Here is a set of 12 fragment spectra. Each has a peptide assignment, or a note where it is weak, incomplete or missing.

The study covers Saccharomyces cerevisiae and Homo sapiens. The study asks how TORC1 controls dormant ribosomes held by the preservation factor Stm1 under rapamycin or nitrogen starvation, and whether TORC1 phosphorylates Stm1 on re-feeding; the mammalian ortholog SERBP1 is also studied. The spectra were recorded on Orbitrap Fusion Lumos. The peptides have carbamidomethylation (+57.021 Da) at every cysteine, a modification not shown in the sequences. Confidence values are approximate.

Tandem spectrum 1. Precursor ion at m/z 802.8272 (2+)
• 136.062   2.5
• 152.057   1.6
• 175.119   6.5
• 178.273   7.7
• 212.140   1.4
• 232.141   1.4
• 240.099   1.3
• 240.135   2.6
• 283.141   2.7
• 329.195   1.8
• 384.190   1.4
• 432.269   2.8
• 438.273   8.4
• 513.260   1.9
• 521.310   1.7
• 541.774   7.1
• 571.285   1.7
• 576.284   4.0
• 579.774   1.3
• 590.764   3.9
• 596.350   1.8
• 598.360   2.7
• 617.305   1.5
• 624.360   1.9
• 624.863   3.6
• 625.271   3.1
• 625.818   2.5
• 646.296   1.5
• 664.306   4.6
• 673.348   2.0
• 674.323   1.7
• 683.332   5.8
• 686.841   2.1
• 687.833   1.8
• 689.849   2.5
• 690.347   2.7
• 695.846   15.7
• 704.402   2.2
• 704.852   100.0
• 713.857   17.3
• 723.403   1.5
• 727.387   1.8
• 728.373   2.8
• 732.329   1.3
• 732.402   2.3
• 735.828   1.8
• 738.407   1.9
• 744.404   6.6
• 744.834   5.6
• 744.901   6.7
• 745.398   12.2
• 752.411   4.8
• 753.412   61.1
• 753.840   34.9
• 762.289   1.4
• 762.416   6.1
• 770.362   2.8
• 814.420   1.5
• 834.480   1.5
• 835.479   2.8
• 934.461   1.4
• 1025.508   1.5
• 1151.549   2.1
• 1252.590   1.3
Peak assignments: 175.119 -> y1, 432.269 -> y3, 745.398 -> y6, 590.764 -> y10 2+, 727.387 -> y6-H2O, 728.373 -> y6-NH3, 814.420 -> y7-H3PO4, 1025.508 -> y9-H3PO4, 513.260 -> y9-H3PO4 2+, 541.774 -> y10-H3PO4 2+, 625.271 -> y11-H3PO4 2+, 240.135 -> b3-H2O, 384.190 -> b5-H3PO4, 762.289 -> b8-H3PO4, 753.840 -> p-H3PO4 2+, 571.285 -> internal PSETR
Interpretation: ASVS[+79.9663]GPNS[+79.9663]PSETRR (prob. 85%); or AS[+79.9663]VSGPNS[+79.9663]PSETRR (prob. 10%)
Localization is not certain.
PTMs: phosphorylation on S4 and phosphorylation on S8
Calculated monoisotopic mass: 1603.6393 Da
Error: +0.4 ppm

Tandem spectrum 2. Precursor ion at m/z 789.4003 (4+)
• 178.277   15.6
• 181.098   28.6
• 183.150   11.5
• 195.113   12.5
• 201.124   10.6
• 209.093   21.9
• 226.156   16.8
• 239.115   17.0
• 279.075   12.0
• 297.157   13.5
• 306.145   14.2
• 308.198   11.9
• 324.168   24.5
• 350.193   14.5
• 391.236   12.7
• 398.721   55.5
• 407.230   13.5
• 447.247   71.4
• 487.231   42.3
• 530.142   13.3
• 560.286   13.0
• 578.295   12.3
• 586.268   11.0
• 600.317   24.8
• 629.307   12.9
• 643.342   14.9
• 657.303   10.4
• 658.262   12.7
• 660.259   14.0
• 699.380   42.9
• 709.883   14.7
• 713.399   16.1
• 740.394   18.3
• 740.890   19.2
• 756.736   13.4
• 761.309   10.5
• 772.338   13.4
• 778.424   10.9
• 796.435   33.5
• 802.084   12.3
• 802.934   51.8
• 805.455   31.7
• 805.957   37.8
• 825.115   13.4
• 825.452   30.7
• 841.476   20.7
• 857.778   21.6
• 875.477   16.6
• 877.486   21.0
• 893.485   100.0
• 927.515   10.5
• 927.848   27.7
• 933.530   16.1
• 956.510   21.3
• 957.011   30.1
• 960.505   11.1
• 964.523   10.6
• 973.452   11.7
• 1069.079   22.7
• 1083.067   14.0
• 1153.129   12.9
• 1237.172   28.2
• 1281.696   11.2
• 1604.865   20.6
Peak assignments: none made
Interpretation: unassigned

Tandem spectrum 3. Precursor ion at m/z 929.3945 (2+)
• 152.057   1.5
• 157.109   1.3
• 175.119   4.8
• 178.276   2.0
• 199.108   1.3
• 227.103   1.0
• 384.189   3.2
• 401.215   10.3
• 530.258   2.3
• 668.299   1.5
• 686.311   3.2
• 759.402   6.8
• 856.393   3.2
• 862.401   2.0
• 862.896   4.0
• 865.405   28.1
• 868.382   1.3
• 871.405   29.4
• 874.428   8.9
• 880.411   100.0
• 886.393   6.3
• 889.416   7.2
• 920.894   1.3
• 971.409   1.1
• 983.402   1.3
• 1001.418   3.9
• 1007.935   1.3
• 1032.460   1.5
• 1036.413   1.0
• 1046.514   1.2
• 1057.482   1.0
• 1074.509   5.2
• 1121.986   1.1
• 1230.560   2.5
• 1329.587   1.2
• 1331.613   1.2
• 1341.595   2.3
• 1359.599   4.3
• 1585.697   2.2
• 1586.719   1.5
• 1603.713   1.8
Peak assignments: none made
Interpretation: no reliable match

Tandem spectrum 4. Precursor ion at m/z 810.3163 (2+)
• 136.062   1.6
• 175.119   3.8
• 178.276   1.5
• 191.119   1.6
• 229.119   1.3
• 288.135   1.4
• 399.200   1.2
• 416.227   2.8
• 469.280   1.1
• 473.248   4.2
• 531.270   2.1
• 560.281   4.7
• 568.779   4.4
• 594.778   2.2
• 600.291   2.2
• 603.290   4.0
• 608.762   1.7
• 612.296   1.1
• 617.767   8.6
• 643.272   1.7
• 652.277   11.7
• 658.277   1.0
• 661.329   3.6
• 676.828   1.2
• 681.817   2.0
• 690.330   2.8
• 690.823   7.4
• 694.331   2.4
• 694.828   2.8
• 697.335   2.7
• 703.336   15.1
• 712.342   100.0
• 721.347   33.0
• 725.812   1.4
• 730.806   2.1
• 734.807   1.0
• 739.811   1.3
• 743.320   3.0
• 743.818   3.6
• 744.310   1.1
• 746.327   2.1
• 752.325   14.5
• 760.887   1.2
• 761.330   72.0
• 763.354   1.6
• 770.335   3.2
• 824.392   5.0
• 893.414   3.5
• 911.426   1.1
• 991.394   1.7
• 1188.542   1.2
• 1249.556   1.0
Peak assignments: 175.119 -> y1, 416.227 -> y4, 473.248 -> y5, 560.281 -> y6, 661.329 -> y7, 824.392 -> y8, 991.394 -> y9, 617.767 -> y11 2+, 399.200 -> y4-NH3, 893.414 -> y9-H3PO4, 568.779 -> y11-H3PO4 2+, 608.762 -> y11-H2O 2+, 652.277 -> y12-H3PO4 2+, 725.812 -> y13-H3PO4 2+, 288.135 -> b3-H3PO4, 531.270 -> b5-H3PO4, 191.119 -> a2, 761.330 -> p-H3PO4 2+
Interpretation: AFS[+79.9663]SRS[+79.9663]YTSGPGSR (prob. 80%); or AFSS[+79.9663]RS[+79.9663]YTSGPGSR (prob. 10%); or AFS[+79.9663]S[+79.9663]RSYTSGPGSR (prob. 10%)
Localization is not certain.

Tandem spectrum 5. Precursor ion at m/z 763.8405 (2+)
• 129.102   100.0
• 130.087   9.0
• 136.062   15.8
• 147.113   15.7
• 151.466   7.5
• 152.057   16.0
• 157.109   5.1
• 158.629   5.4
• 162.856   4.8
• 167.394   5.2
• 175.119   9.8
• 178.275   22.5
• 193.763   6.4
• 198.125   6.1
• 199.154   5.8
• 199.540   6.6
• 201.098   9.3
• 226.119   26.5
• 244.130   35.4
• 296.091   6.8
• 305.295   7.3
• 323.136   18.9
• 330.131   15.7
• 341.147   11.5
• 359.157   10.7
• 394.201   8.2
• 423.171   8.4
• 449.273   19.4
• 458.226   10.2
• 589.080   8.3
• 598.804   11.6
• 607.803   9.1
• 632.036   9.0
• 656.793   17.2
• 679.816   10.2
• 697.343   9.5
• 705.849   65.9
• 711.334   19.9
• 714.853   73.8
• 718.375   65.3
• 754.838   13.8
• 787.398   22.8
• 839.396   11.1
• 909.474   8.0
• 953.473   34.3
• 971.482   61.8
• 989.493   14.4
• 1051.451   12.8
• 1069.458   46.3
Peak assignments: 147.113 -> y1, 449.273 -> y4, 718.375 -> y7, 1069.458 -> y10, 656.793 -> y12 2+, 330.131 -> b3, 458.226 -> b4, 129.102 -> y1-H2O, 130.087 -> y1-NH3, 787.398 -> y8-H3PO4, 394.201 -> y8-H3PO4 2+, 971.482 -> y10-H3PO4, 1051.451 -> y10-H2O, 607.803 -> y12-H3PO4 2+, 711.334 -> b7-H3PO4, 714.853 -> p-H3PO4 2+, 754.838 -> p-H2O 2+, 244.130 -> internal DK, 359.157 -> internal DDK
Interpretation: VDDKPSS[+79.9663]PGDSSKK (prob. 98%)
PTMs: phosphorylation on S7
Calculated monoisotopic mass: 1525.6661 Da
Error: +0.2 ppm

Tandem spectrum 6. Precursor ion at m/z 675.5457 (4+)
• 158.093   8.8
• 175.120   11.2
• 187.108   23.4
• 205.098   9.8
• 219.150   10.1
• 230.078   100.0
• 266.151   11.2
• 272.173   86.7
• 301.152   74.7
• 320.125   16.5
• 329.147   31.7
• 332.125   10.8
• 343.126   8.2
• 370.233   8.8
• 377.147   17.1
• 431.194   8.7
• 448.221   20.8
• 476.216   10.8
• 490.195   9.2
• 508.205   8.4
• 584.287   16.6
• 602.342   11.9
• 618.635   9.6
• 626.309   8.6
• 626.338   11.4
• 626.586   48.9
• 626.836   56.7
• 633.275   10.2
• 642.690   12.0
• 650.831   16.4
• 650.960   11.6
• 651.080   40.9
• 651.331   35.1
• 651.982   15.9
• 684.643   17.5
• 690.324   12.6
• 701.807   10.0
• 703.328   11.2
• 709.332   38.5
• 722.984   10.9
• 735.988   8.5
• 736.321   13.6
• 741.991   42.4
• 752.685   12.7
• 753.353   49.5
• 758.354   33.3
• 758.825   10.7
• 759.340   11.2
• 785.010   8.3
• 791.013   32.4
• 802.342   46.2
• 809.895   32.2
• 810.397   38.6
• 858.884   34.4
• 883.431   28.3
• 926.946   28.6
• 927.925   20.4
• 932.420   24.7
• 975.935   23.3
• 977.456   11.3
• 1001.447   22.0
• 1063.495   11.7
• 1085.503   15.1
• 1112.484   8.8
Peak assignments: 175.120 -> y1, 272.173 -> y2, 633.275 -> y12 2+, 701.807 -> y13 2+, 758.825 -> y14 2+, 802.342 -> y15 2+, 858.884 -> y16 2+, 932.420 -> y17 2+, 975.935 -> y18 2+, 650.960 -> y18 3+, 684.643 -> y19 3+, 722.984 -> y20 3+, 1112.484 -> y21 2+, 741.991 -> y21 3+, 791.013 -> y22 3+, 230.078 -> b3, 329.147 -> b4, 476.216 -> b5, 158.093 -> y1-NH3, 584.287 -> y12-H3PO4 2+, 753.353 -> y15-H3PO4 2+, 809.895 -> y16-H3PO4 2+, 883.431 -> y17-H3PO4 2+, 926.946 -> y18-H3PO4 2+, 1063.495 -> y21-H3PO4 2+, 301.152 -> a4, 448.221 -> a5, 205.098 -> internal FG, 320.125 -> internal FGD, 759.340 -> y14 2+ 13C, 810.397 -> y16-H3PO4 2+ 13C
Interpretation: GGDVFGDTSFLSNHGGSSGSTHRS[+79.9663]PR (prob. 65%); or GGDVFGDTSFLSNHGGS[+79.9663]SGSTHRSPR (prob. 15%); or GGDVFGDTSFLSNHGGSS[+79.9663]GSTHRSPR (prob. 10%)
Localization is not certain.

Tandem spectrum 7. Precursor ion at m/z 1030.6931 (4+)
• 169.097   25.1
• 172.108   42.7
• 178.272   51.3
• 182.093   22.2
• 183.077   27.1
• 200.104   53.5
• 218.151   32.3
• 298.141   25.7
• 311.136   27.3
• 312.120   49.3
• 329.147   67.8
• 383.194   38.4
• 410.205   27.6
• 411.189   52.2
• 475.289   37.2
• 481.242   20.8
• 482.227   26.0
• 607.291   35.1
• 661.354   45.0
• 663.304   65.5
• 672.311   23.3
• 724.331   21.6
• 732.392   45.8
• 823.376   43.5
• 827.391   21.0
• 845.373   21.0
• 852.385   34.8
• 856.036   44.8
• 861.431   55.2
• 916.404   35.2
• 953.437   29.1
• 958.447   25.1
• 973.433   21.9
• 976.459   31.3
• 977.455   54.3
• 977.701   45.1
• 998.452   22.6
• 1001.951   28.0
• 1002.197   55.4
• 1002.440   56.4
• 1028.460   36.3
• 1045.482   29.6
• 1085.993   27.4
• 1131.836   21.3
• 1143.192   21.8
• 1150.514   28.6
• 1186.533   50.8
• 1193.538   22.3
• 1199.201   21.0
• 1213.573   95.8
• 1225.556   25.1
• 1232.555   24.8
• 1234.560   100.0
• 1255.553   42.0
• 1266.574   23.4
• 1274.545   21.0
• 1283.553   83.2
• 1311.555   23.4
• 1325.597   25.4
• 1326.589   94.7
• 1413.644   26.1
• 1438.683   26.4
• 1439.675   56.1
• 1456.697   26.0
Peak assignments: none made
Interpretation: no peptide assigned

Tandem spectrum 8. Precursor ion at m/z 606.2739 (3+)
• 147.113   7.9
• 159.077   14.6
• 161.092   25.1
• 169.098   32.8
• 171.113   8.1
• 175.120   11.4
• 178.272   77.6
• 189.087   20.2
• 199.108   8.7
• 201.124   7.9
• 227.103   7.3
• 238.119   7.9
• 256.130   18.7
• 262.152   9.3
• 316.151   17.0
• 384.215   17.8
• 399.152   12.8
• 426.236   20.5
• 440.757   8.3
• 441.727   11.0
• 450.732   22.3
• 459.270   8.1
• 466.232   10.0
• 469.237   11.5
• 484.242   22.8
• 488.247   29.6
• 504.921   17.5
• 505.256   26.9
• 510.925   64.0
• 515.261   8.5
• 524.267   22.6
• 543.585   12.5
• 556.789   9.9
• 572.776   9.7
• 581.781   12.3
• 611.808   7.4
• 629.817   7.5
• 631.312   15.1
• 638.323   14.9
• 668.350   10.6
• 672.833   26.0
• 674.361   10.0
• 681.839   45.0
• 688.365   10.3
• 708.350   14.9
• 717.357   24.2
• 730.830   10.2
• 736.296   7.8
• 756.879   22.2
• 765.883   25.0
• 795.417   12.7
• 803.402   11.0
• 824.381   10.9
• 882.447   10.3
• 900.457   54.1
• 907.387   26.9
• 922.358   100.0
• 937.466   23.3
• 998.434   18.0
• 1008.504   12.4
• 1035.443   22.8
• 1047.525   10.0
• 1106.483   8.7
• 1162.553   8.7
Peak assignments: 175.120 -> y1, 262.152 -> y2, 998.434 -> y8, 730.830 -> y12 2+, 543.585 -> y14 3+, 189.087 -> b2, 459.270 -> y4-H3PO4, 674.361 -> y6-H3PO4, 803.402 -> y7-H3PO4, 900.457 -> y8-H3PO4, 450.732 -> y8-H3PO4 2+, 1047.525 -> y9-H3PO4, 524.267 -> y9-H3PO4 2+, 1162.553 -> y10-H3PO4, 581.781 -> y10-H3PO4 2+, 638.323 -> y11-H3PO4 2+, 681.839 -> y12-H3PO4 2+, 717.357 -> y13-H3PO4 2+, 765.883 -> y14-H3PO4 2+, 161.092 -> a2, 238.119 -> internal SPA-H2O, 256.130 -> internal SPA, 316.151 -> internal SLD, 484.242 -> internal PASLD, 631.312 -> internal PASLDF
Interpretation: TSPASLDFPESQKS[+79.9663]SR (prob. 75%); or TSPASLDFPES[+79.9663]QKSSR (prob. 10%); or TSPASLDFPESQKSS[+79.9663]R (prob. 10%)
Localization is not certain.

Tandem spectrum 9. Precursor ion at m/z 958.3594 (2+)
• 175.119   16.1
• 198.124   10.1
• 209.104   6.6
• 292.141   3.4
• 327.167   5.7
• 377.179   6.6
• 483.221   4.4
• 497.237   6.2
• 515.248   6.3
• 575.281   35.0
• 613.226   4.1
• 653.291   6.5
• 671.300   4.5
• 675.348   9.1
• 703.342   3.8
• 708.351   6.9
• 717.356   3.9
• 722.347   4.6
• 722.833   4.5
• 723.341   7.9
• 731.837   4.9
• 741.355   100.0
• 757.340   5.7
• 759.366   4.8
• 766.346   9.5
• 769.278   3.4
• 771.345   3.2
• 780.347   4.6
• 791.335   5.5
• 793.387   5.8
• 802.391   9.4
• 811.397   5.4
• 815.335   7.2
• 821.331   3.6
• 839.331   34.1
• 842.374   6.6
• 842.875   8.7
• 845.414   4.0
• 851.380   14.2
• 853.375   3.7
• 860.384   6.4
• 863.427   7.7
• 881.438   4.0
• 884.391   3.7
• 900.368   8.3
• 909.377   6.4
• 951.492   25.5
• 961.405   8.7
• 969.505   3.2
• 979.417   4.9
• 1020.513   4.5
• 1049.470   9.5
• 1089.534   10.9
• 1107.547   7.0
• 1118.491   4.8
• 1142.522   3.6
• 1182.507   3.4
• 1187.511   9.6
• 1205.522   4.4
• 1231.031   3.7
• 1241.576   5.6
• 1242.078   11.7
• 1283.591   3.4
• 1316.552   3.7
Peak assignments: 175.119 -> y1, 377.179 -> y3, 575.281 -> y5, 839.331 -> y7, 1049.470 -> y9, 613.226 -> b5, 741.355 -> y7-H3PO4, 951.492 -> y9-H3PO4, 1118.491 -> y10-H3PO4, 1205.522 -> y11-H3PO4, 731.837 -> y13-H3PO4 2+, 815.335 -> y14-H3PO4 2+, 515.248 -> b5-H3PO4, 769.278 -> b7-H3PO4, 979.417 -> b9-H3PO4, 909.377 -> p-H3PO4 2+
Interpretation: TSS[+79.9663]KESS[+79.9663]PIPS[+79.9663]PTSDR (prob. 70%); or TS[+79.9663]SKESS[+79.9663]PIPS[+79.9663]PTSDR (prob. 10%); or T[+79.9663]SSKESS[+79.9663]PIPS[+79.9663]PTSDR (prob. 10%)
Localization is not certain.

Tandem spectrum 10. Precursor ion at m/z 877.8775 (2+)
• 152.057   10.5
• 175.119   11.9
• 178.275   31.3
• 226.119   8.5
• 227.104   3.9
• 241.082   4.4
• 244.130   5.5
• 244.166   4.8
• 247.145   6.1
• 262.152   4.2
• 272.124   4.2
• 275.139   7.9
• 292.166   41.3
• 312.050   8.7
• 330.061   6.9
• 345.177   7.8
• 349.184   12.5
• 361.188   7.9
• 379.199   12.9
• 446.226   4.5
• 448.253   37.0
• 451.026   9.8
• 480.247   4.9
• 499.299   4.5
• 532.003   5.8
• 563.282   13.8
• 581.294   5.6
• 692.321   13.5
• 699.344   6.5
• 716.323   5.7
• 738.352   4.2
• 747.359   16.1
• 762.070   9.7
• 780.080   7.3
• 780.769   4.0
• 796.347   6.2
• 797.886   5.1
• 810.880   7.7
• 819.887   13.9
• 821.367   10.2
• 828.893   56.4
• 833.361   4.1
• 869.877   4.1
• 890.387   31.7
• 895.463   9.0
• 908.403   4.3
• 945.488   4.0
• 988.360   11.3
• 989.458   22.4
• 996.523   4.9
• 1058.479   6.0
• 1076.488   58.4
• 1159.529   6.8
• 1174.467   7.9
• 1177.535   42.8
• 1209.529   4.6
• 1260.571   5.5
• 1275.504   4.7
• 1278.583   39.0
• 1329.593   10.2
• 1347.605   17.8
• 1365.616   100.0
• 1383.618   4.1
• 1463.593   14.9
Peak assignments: 175.119 -> y1, 262.152 -> y2, 349.184 -> y3, 448.253 -> y4, 563.282 -> y5, 692.321 -> y6, 821.367 -> y7, 988.360 -> y8, 1174.467 -> y10, 1275.504 -> y11, 1463.593 -> y13, 796.347 -> y14 2+, 292.166 -> b2, 379.199 -> b3, 480.247 -> b4, 581.294 -> b5, 890.387 -> y8-H3PO4, 989.458 -> y9-H3PO4, 1076.488 -> y10-H3PO4, 1177.535 -> y11-H3PO4, 1278.583 -> y12-H3PO4, 1365.616 -> y13-H3PO4, 747.359 -> y14-H3PO4 2+, 275.139 -> b2-NH3, 361.188 -> b3-H2O, 1209.529 -> b11-H3PO4, 828.893 -> p-H3PO4 2+
Interpretation: YKSTTSVS[+79.9663]EEDVSSR (prob. 98%)
PTMs: phosphorylation on S8
Calculated monoisotopic mass: 1753.7408 Da
Error: -0.2 ppm

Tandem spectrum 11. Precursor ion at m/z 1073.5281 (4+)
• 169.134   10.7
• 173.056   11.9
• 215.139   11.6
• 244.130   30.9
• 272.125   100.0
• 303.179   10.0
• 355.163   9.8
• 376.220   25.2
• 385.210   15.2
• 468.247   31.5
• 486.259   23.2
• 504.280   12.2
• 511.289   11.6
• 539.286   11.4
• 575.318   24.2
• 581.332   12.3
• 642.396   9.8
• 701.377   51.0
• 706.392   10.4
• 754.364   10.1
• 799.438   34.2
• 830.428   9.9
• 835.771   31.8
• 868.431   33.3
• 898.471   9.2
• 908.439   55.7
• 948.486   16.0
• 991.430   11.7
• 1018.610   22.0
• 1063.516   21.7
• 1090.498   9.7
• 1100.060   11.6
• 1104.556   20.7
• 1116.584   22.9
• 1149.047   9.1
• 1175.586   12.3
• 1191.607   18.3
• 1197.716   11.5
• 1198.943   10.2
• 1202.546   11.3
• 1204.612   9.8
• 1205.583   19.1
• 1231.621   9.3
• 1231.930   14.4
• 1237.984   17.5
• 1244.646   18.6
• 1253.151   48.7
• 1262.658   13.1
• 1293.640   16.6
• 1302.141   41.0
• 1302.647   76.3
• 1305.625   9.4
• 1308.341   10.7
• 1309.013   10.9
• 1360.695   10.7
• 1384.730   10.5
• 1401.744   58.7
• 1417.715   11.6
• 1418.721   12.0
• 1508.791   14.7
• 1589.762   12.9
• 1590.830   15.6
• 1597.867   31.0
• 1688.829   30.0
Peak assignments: none made
Interpretation: unassigned

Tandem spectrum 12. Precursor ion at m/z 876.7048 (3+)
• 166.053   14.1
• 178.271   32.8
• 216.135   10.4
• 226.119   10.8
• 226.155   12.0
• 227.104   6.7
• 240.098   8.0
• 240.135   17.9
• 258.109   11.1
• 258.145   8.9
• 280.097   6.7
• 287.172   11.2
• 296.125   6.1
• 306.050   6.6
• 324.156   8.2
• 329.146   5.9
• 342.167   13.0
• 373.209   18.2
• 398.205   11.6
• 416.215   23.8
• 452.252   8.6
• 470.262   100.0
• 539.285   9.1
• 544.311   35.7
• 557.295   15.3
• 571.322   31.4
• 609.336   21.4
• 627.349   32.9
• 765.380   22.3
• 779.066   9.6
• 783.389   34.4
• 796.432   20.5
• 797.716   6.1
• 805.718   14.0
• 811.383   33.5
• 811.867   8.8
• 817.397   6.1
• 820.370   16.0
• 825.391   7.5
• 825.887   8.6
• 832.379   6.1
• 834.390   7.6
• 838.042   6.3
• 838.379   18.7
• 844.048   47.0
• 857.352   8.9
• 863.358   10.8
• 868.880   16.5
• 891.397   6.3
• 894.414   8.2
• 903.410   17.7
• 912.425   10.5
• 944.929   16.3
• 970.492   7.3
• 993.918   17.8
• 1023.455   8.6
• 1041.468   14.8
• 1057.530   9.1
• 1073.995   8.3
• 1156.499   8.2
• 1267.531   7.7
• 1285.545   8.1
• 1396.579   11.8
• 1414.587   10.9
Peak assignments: 373.209 -> y3, 470.262 -> y4, 557.295 -> y5, 783.389 -> y7, 912.425 -> y8, 1041.468 -> y9, 1156.499 -> y10, 1285.545 -> y11, 1414.587 -> y12, 820.370 -> y14 2+, 287.172 -> b3, 416.215 -> b4, 544.311 -> b5, 258.145 -> y2-H2O, 452.252 -> y4-H2O, 539.285 -> y5-H2O, 765.380 -> y7-H2O, 894.414 -> y8-H2O, 1023.455 -> y9-H2O, 1267.531 -> y11-H2O, 1396.579 -> y12-H2O, 903.410 -> y16-H3PO4 2+, 993.918 -> y17-H3PO4 2+, 398.205 -> b4-H2O, 627.349 -> b6-H3PO4, 891.397 -> b8-H3PO4, 844.048 -> p-H3PO4 3+, 216.135 -> internal SK, 226.155 -> internal PK, 227.104 -> internal EP, 324.156 -> internal PPE
Interpretation: ASKEKT[+79.9663]PS[+79.9663]PKEEDEEPESPPEK (prob. 99%)
PTMs: phosphorylation on T6 and phosphorylation on S8
Calculated monoisotopic mass: 2627.0929 Da
Error: -0.1 ppm